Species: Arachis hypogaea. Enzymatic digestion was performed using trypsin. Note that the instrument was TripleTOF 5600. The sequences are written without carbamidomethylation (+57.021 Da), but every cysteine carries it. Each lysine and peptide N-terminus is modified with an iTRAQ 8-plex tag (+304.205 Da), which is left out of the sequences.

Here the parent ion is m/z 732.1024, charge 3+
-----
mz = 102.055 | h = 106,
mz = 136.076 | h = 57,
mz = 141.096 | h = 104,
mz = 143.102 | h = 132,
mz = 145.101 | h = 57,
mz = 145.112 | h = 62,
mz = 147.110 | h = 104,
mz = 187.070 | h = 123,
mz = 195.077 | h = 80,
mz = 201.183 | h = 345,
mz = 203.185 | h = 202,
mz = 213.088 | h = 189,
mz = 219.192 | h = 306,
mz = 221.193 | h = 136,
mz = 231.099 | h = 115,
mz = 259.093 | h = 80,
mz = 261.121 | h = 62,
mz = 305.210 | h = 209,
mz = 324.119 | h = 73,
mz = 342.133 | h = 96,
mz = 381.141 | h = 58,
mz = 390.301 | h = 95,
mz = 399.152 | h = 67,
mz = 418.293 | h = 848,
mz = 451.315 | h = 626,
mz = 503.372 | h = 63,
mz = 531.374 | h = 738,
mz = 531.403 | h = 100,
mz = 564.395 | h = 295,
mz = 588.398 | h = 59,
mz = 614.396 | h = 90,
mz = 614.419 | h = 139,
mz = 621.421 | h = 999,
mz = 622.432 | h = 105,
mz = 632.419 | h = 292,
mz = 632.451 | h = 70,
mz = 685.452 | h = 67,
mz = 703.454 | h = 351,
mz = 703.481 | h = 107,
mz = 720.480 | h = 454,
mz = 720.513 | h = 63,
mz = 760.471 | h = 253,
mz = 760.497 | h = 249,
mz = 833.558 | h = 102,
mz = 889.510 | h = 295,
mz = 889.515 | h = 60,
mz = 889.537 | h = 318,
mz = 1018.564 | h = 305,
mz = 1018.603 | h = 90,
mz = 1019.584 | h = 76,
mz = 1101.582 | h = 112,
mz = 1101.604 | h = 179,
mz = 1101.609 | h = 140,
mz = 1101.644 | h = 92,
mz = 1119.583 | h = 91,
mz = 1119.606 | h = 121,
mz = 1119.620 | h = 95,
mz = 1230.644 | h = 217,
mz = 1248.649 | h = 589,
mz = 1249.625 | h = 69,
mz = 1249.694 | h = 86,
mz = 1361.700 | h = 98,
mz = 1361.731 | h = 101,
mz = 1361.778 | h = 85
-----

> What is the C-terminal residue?
It is lysine (K).

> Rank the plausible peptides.
1. LITAGEETELLVGLK, 0.99

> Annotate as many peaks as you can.
E immonium = 102.055 | int. GE = 187.070 | whole tag = 305.210 | a1+ = 390.301 | b1+ = 418.293 | y1+ = 451.315 | a2+ = 503.372 | b2+ = 531.374 | y2+ = 564.395 | b3-H2O+ = 614.419 | y3+ = 621.421 | b3+ = 632.419 | b4-H2O+ = 685.452 | b4+ = 703.454 | y4+ = 720.480 | b5+ = 760.497 | y5+ = 833.558 | b6+ = 889.537 | b7+ = 1018.564 | b8-H2O+ = 1101.609 | b8+ = 1119.620 | b9-H2O+ = 1230.644 | b9+ = 1248.649 | b10+ = 1361.731

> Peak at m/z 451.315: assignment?
At m/z 451.315: y1+, corresponding to the last residue (K), charge 1+.

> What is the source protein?
Translocon-associated protein subunit alpha (Ahy_B03g067769, A0A445A7P6), residues 82 to 96; the same sequence is also encoded elsewhere (other genes: 1).

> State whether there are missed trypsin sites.
No missed sites.

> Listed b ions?
b1, b2, b3, b4, b5, b6, b7, b8, b9 and b10.